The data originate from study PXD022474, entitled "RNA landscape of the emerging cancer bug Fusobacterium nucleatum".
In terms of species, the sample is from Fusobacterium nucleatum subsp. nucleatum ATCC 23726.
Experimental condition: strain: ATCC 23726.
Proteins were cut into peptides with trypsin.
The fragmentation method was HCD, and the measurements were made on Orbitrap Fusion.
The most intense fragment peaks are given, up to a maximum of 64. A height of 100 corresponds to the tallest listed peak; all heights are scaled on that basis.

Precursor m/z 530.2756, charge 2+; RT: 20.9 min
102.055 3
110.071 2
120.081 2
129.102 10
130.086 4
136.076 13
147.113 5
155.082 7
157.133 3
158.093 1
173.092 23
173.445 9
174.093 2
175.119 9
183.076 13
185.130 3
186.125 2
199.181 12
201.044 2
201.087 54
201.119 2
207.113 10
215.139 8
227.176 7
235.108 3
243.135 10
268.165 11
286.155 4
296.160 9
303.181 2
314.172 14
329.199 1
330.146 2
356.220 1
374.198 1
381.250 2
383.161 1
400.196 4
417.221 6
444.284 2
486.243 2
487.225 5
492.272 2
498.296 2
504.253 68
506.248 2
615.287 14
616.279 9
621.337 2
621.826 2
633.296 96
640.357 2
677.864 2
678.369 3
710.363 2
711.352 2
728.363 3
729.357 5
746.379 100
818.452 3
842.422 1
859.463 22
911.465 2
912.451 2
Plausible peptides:
1) EAILESNQR (99%)
Theoretical neutral mass: 1058.5356 Da
Precursor mass error: +1.0 ppm
Intensity explained: 79%
Bond coverage: 7 of 8
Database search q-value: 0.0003
Organism: Fusobacterium nucleatum
Neutral mass: 1058.537 Da
Fragment annotation:
175.119  y(1)
303.181  y(2)
417.221  y(3)
504.253  y(4)
633.296  y(5)
746.379  y(6)
859.463  y(7)
201.087  b(2)
314.172  b(3)
158.093  y(1)-NH3
400.196  y(3)-NH3
486.243  y(4)-H2O
487.225  y(4)-NH3
615.287  y(5)-H2O
728.363  y(6)-H2O
729.357  y(6)-NH3
183.076  b(2)-H2O
296.160  b(3)-H2O
102.055  a(1)
173.092  a(2)
157.133  int(AI-CO)
185.130  int(AI)
199.181  int(IL-CO)
215.139  int(LE-CO)
227.176  int(IL)
243.135  int(LE)
356.220  int(ILE)